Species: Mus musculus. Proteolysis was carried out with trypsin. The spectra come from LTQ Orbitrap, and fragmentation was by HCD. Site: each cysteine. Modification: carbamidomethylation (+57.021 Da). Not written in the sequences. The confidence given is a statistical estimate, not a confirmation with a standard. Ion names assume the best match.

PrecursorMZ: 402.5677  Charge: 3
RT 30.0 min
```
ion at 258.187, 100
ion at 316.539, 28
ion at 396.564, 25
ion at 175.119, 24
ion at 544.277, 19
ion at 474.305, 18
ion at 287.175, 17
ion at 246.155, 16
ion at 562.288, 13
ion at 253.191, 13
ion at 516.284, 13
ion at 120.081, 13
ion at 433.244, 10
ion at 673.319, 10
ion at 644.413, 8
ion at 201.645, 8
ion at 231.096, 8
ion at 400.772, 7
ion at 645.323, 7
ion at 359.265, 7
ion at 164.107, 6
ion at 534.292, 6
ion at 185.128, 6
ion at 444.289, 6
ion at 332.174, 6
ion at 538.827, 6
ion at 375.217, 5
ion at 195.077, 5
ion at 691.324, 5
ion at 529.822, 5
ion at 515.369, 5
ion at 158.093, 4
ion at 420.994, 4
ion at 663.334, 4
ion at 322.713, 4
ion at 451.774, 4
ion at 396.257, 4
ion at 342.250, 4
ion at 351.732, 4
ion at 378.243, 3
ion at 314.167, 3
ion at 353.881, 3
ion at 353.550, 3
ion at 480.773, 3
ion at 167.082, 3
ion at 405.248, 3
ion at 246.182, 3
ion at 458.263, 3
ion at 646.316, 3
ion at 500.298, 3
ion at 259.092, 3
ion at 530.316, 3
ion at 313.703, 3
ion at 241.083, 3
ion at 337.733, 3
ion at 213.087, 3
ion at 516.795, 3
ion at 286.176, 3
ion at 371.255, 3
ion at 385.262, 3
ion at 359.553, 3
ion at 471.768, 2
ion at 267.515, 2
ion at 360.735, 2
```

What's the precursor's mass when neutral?
First m/z − 1.00728, then × 3: 1204.681 Da.

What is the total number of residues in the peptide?
It contains 9 residues.

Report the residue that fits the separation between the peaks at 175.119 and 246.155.
It works out to 71.036, which fits alanine (A) (residue mass 71.037).

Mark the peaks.
175.119 → y1 +R
246.155 → y2 +A
201.645 → y3(2+) +K(+28.03)
515.369 → y4 +L
258.187 → y4(2+)
644.413 → y5 +E
322.713 → y5(2+)
400.772 → y6(2+) +K(+28.03)
267.515 → y6(3+)
474.305 → y7(2+) +F
316.539 → y7(3+)
538.827 → y8(2+) +E
359.553 → y8(3+)
259.092 → b2 +EE
562.288 → b4 +FK(+28.03)
691.324 → b5 +E
480.773 → b7(2+) +LK(+28.03)
516.284 → b8(2+) +A
158.093 → y1-NH3
313.703 → y5-H2O(2+)
529.822 → y8-H2O(2+)
530.316 → y8-NH3(2+)
241.083 → b2-H2O
544.277 → b4-H2O
673.319 → b5-H2O
471.768 → b7-H2O(2+)
231.096 → a2
534.292 → a4
663.334 → a5
396.564 → prec-H2O(3+)
286.176 → internal K(+28.03)E
433.244 → internal EFK(+28.03)
120.081 → F immonium

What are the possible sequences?
EEFK(+28.03)ELK(+28.03)AR
Conf.: highly likely